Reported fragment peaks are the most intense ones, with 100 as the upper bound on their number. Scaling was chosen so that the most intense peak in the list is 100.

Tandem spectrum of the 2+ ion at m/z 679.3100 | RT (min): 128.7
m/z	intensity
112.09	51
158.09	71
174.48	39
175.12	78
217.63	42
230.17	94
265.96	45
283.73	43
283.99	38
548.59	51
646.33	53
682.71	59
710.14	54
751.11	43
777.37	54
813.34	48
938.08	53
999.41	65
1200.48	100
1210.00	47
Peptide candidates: {"[+229.1629]-EGETMSLGC[+45.9877]R": "high, 99%"}
Molecular formula: C50[13C]4H93N14[15N]O19S3
Calculated mass: 1356.6039 Da
Precursor mass error: +1.2 ppm
Intensity explained: 46%
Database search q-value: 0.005
From protein: Myomesin-1 (MYOM1, A0A5F9DAG5)
Species: Oryctolagus cuniculus
Neutral mass: 1356.605 Da
Order taken from the database: G2-E3, S6-C9
Peak identities: Imm-R-NH3 112.09, y(1)-NH3+ 158.09, y(1)+ 175.12, cleaved tag 230.17, b(4)+ 646.33, b(5)+ 777.37, y(7)+ 813.34, y(9)+ 999.41

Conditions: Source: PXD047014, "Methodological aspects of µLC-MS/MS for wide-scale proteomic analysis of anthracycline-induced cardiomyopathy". Sample origin: Oryctolagus cuniculus. Proteins were cut into peptides with trypsin. The mass spectrometer used was Q Exactive, with HCD as the fragmentation method.